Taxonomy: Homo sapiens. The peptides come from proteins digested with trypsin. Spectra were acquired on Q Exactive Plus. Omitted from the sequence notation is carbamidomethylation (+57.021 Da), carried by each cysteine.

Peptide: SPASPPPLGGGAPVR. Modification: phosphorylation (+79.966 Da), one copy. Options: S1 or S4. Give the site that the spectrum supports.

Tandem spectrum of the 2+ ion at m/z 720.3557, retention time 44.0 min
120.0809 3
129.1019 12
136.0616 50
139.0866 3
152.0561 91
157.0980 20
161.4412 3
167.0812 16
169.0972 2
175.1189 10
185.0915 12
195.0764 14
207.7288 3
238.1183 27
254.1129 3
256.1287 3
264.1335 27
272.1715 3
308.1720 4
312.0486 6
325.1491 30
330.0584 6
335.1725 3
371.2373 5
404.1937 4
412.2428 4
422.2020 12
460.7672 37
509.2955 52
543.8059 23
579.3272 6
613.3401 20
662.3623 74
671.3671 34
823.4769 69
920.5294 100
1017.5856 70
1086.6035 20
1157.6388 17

The assignment to S4 agrees with b2 at 185.0915 and b3 at 256.1287, while the assignment to S1 does not. The location is S4: SPAS(ph)PPPLGGGAPVR.

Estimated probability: 0.99
Annotation: 175.1189 -> y1, 371.2373 -> y3, 613.3401 -> y7, 823.4769 -> y9, 412.2428 -> y9(2+), 920.5294 -> y10, 460.7672 -> y10(2+), 1017.5856 -> y11, 509.2955 -> y11(2+), 185.0915 -> b2, 256.1287 -> b3, 1086.6035 -> y12-H3PO4, 543.8059 -> y12-H3PO4(2+), 1157.6388 -> y13-H3PO4, 579.3272 -> y13-H3PO4(2+), 167.0812 -> b2-H2O, 238.1183 -> b3-H2O, 325.1491 -> b4-H3PO4, 422.2020 -> b5-H3PO4, 157.0980 -> a2, 671.3671 -> prec-H3PO4(2+), 169.0972 -> internal PA